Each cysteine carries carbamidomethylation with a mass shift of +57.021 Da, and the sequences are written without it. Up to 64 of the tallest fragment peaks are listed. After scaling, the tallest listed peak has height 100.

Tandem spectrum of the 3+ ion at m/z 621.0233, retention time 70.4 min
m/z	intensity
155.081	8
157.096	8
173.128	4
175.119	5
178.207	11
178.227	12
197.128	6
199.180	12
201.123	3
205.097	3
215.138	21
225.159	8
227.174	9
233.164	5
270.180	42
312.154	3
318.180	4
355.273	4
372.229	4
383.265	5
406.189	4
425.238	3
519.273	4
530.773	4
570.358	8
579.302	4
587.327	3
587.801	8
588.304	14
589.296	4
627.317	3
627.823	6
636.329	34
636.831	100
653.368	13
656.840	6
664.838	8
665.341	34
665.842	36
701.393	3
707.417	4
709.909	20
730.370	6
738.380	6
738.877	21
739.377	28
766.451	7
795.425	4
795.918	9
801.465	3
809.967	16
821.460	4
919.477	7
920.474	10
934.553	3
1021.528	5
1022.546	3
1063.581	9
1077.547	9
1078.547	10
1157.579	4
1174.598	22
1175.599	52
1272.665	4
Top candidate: EISLLK(+114.04)ELNHPNIVK [0.99]
Elemental formula: C83H141N23O25
Calculated mass: 1860.0469 Da
Mass error: +0.6 ppm
Backbone bonds with an ion: 9 of 14
Protein match: Cyclin-dependent kinase 2 (CDK2, P24941)
Residues: 51-65
Organism: Homo sapiens
Neutral mass: 1860.048 Da
Assigned peaks: a2 215.138, b3-H2O 312.154, b4-H2O 425.238, y5 570.358, y10²⁺ 653.368, y11-NH3²⁺ 701.393, y6 707.417, y11²⁺ 709.909, y12²⁺ 766.451, y13-NH3²⁺ 801.465, y13²⁺ 809.967, y7 821.460, y8 934.553, y9 1063.581

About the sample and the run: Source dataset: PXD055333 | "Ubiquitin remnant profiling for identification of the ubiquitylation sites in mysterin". The analysed material came from Homo sapiens. Experimental condition: strain: HEK293T; material: cells; genotype: mysterin ATPase mutant (K2426A/K2775A) overexpression; extract: K-ε-GG ubiquitin remnant peptide enrichment. The peptides come from proteins digested with trypsin. Acquisition details: instrument Orbitrap Fusion Lumos, fragmentation HCD.